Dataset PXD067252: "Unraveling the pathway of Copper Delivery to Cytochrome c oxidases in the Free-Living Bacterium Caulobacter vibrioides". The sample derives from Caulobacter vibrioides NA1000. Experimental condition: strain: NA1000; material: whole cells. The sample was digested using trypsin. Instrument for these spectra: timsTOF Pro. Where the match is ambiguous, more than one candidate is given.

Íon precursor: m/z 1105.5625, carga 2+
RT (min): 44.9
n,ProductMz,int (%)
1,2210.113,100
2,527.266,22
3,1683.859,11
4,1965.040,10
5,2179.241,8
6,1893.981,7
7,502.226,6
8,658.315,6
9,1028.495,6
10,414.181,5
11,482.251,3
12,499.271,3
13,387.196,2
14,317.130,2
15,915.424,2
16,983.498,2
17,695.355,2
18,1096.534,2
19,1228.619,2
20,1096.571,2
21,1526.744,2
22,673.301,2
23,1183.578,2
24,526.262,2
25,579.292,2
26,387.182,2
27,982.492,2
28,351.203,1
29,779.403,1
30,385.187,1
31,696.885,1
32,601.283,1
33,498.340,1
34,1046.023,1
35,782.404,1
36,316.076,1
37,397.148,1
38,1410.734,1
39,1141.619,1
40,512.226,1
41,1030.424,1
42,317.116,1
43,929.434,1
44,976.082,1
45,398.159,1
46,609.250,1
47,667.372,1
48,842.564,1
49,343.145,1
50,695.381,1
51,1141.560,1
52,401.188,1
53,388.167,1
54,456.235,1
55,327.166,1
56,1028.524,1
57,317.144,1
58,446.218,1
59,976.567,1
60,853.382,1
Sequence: MNAPIPASSLSILDAAGVDPDR - 0.99
Mods: none
Formula: C94H156N26O33S
Explained intensity: 76%
Bond coverage: 13 of 21
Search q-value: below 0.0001
Source protein: Zn-dependent protease TldD (CCNA_03522, A0A0H3CDI5)
Residues: 1-22
Precursor neutral mass: 2209.110 Da
Fragment ions:
- 317.130: b3
- 387.196: y3
- 397.148: b4-NH3
- 414.181: b4
- 499.271: a5
- 502.226: y4
- 527.266: b5
- 601.283: y5
- 658.315: y6
- 695.355: b7
- 915.424: y9
- 982.492: b10
- 1028.495: y10
- 1096.571: precursor-H2O^2
- 1228.619: y12
- 1410.734: b14
- 1683.859: y17
- 1893.981: y19
- 1965.040: y20
- 2210.113: precursor